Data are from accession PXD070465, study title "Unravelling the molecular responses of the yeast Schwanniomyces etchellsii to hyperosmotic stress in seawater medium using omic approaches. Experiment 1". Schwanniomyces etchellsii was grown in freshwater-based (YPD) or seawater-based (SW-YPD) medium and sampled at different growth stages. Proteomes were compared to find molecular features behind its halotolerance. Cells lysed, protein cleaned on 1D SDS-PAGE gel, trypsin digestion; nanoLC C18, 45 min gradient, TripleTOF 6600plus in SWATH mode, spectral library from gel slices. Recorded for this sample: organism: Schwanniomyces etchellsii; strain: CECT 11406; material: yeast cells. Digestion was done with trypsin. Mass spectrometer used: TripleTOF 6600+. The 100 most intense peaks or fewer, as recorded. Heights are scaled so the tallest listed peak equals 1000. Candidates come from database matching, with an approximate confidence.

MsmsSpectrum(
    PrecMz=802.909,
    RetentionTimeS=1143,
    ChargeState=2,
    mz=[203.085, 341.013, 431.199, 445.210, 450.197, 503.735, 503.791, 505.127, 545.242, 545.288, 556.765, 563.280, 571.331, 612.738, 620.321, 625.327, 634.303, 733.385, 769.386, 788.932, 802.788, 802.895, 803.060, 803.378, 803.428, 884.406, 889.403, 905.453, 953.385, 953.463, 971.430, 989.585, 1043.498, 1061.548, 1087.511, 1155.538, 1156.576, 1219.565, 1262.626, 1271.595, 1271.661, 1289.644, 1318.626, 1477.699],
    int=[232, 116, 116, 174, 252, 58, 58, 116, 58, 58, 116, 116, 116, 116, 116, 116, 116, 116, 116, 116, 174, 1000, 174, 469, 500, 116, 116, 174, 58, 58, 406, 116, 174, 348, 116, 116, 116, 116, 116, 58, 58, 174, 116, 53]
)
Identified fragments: 905.453 -> y8; 1061.548 -> y10; 1289.644 -> y12; 203.085 -> b2; 445.210 -> b4; 620.321 -> b12-H2O²⁺; 450.197 -> internal TFNS
Candidates, best first: {"MALEVGVATHTFNSK": "90%"}
Modifications: none; Formula: C70H113N19O22S; Theoretical neutral mass: 1603.8028 Da; Backbone bonds with an ion: 5 of 14; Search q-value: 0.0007; Residues whose order the peaks leave open: M1-A2, G6-V7, A8-K15